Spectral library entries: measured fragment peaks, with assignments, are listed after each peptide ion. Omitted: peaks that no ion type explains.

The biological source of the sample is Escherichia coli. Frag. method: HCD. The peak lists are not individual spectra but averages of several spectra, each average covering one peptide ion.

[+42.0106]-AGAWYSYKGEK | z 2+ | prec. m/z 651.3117
101.071	45	int(GA-CO)
102.055	42	immonium E
129.066	38	int(GA)
129.102	386	y1-H2O+
130.086	124	y1-NH3+
136.076	109	immonium Y
143.082	71	a2+
147.113	226	y1+
153.066	250	b2-H2O+
159.092	999	immonium W
171.077	240	b2+
214.119	36	a3+
224.104	63	b3-H2O+
242.114	156	b3+
258.123	38	int(AW)
292.167	41	int(YK)
333.176	152	y3+
400.198	98	a4+
410.182	118	b4-H2O+
428.193	143	b4+
461.273	83	y4+
522.248	78	y8-NH3++
530.759	143	y8++
566.278	59	y9++
594.789	50	y10++
624.336	103	y5+
642.308	321	precursor-H2O++
711.367	419	y6+
856.422	49	y7-H2O+
874.430	608	y7+
1060.508	185	y8+
1131.548	123	y9+
Confidence: 99%